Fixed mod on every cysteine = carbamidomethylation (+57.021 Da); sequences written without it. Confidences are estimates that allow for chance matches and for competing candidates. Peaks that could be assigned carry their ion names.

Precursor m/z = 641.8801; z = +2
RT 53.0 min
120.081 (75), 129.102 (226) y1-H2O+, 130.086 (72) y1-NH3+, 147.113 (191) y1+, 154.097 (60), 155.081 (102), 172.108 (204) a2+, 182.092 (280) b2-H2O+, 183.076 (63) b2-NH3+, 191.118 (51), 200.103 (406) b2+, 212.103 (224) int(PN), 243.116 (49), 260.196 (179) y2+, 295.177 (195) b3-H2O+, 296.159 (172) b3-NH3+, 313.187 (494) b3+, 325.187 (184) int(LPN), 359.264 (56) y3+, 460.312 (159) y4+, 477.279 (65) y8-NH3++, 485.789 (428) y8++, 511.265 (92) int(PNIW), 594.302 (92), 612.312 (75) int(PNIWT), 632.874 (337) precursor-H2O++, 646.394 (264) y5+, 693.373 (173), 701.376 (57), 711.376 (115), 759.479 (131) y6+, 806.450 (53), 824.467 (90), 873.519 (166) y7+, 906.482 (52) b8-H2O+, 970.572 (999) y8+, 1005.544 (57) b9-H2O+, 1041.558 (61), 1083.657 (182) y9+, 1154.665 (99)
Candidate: QALPNIWTVLK (99%)
Formula: C61H99N15O15 | Monoisotopic mass: 1281.7445 Da | Precursor mass error: +0.9 ppm | Bond coverage: 9 of 10 | Stretches of unproven order: Q1-A2

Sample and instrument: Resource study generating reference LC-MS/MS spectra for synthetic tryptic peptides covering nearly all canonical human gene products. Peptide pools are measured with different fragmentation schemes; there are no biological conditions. Sample conditions: run type: standard. Peptide fragmentation: HCD. Material: synthetic peptides.